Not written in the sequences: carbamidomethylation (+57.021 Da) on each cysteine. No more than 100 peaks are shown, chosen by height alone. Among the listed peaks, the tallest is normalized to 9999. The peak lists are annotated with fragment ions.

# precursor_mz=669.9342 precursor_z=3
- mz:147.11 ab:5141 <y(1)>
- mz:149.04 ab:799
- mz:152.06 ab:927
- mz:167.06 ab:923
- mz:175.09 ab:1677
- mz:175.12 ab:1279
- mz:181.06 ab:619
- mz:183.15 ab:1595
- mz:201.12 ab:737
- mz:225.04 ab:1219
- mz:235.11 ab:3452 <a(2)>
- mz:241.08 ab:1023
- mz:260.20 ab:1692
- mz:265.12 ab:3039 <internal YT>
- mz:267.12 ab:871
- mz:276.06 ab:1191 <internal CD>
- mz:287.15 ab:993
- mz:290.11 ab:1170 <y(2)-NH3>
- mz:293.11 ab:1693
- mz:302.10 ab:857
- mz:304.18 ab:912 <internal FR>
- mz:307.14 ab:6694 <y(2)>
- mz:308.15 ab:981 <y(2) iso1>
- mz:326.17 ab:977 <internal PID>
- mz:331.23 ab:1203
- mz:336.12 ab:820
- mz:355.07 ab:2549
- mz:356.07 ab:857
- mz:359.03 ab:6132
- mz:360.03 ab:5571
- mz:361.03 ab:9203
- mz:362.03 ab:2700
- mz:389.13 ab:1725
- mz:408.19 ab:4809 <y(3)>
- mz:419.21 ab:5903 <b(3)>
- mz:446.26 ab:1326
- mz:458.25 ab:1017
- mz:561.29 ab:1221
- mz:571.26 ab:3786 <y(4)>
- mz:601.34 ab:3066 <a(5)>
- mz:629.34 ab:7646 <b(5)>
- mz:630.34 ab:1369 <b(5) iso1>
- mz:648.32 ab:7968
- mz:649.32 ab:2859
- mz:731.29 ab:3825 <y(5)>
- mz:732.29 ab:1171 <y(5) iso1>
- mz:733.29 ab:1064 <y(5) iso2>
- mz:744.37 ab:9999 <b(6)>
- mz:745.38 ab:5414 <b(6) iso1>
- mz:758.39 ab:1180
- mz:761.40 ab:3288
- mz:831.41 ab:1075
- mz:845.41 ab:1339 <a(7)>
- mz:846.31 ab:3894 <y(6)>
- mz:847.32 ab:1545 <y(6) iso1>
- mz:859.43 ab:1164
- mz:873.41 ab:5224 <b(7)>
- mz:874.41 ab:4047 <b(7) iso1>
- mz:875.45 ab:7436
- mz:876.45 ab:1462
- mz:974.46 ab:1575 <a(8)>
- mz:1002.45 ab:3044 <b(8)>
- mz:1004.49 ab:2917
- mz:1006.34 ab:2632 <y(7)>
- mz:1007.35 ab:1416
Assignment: DFRPIDEECDCYTCK
Conf.: 99%
Calculated monoisotopic mass: 2006.7808 Da; Error: -0.0 ppm; Matched intensity: 54%; Bonds covered: 11 of 14; Protein match: Queuine tRNA-ribosyltransferase (tgt, O32053); Location: 300-314; Observed mass: 2006.781 Da; Residues the ladder does not order: D1-R3, P4-I5

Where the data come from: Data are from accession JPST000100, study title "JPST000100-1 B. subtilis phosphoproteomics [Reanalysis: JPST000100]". The biological source of the sample is Bacillus subtilis. Conditions of this sample: extract: phosphopeptide enrichment. Protein digestion was performed with trypsin. Data acquired on TripleTOF 5600.